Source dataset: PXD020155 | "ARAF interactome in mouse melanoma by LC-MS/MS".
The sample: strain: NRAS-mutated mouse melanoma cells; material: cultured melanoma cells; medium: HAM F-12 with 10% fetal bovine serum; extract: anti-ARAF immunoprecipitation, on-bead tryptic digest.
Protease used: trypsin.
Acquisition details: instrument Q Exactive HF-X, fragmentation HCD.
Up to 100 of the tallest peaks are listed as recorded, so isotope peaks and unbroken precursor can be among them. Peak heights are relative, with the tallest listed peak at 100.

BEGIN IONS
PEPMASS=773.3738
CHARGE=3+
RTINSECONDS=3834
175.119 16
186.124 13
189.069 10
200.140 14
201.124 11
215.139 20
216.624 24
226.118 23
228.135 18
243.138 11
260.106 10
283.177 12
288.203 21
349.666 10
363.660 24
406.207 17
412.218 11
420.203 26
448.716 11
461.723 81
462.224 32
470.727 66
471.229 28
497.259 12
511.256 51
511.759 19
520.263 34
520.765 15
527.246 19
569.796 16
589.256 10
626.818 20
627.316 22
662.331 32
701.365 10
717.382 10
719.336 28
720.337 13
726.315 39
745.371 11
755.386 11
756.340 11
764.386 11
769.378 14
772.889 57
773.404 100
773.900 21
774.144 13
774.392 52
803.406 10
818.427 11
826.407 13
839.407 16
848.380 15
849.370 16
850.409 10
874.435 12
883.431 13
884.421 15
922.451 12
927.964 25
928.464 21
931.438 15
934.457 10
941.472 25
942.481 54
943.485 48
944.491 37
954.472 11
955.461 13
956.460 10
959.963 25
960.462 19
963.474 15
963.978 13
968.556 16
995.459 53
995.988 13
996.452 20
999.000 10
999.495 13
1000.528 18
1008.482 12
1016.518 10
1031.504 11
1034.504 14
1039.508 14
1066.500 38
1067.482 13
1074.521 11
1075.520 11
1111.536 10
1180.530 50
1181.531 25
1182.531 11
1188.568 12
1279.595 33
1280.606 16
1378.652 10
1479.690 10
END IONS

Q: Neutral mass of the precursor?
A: The m/z less the proton mass (1.00728), all multiplied by 3, is 2317.100 Da.

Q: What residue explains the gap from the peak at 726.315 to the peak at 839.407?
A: The interval measures 113.092 and matches leucine or isoleucine (L/I), residue mass 113.084.

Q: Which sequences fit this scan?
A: ETRSDHLTVVNAFEGWEEAK
Reliability: very high, 99%

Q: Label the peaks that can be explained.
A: 200.140 is y(2)-H2O, 201.124 is y(2)-NH3, 215.139 is int LT, 363.660 is b(6)^2+, 420.203 is b(7)^2+, 461.723 is b(8)-H2O^2+, 462.224 is b(8)-H2O^2+ 13C, 470.727 is b(8)^2+, 471.229 is b(8)^2+ 13C, 511.256 is b(9)-H2O^2+, 511.759 is b(9)-H2O^2+ 13C, 520.263 is b(9)^2+, 520.765 is b(9)^2+ 13C, 569.796 is b(10)^2+, 589.256 is b(5), 626.818 is b(11)^2+, 627.316 is b(11)^2+ 13C, 662.331 is b(12)^2+, 719.336 is y(6), 720.337 is y(6) 13C, 726.315 is b(6), 839.407 is b(7), 848.380 is y(7), 922.451 is b(8)-H2O, 995.459 is y(8), 1039.508 is b(9), 1066.500 is y(9), 1180.530 is y(10), 1181.531 is y(10) 13C, 1182.531 is y(10) 13C2, 1279.595 is y(11), 1280.606 is y(11) 13C, 1378.652 is y(12), 1479.690 is y(13)

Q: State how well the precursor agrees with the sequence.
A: theoretical_mz=773.3731; error=+0.9 ppm.

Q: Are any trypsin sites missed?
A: n = 1; after R3.

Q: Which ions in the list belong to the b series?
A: b5, b6, b7, b8, b9, b10, b11 and b12.

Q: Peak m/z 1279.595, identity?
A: m/z 1279.595 is due to y(11), that is, the last 11 residues (VNAFEGWEEAK), charge 1+.